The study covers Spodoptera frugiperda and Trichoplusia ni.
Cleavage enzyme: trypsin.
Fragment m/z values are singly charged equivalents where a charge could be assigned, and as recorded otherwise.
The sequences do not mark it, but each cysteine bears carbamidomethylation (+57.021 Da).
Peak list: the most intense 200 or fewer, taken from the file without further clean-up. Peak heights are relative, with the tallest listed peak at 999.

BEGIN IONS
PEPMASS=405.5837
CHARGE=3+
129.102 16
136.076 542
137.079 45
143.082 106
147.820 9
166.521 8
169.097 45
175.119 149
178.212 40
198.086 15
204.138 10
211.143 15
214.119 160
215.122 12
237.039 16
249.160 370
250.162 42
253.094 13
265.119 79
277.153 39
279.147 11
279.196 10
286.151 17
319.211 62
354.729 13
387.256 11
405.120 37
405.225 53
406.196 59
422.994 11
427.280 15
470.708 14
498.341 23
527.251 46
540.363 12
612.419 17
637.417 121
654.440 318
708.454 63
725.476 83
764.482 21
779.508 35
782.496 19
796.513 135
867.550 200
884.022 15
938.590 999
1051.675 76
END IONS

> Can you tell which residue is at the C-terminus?
R, that is, arginine.

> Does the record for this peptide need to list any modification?
None to report.

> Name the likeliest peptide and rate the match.
YIAAAAPLLRR (confidence 99%)

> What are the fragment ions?
136.076 [Y immonium]; 137.079 [Y immonium 13C]; 143.082 [int AA]; 169.097 [int AP]; 175.119 [y1]; 211.143 [int PL]; 214.119 [int AAA]; 215.122 [int AAA 13C]; 249.160 [a2]; 250.162 [a2 13C]; 277.153 [b2]; 279.196 [y4++]; 319.211 [y5-NH3++]; 354.729 [y6-NH3++]; 427.280 [y3-NH3]; 540.363 [y4-NH3]; 637.417 [y5-NH3]; 654.440 [y5]; 708.454 [y6-NH3]; 725.476 [y6]; 796.513 [y7]; 867.550 [y8]; 938.590 [y9]; 1051.675 [y10]

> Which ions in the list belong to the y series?
y1, y4, y5, y6, y7, y8, y9 and y10.

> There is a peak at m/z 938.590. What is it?
The annotation at m/z 938.590 is y9, which stands for the last 9 residues (AAAAPLLRR), charge 1+.

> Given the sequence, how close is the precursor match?
Referenced to the computed m/z of 405.5838, the error is -0.2 ppm.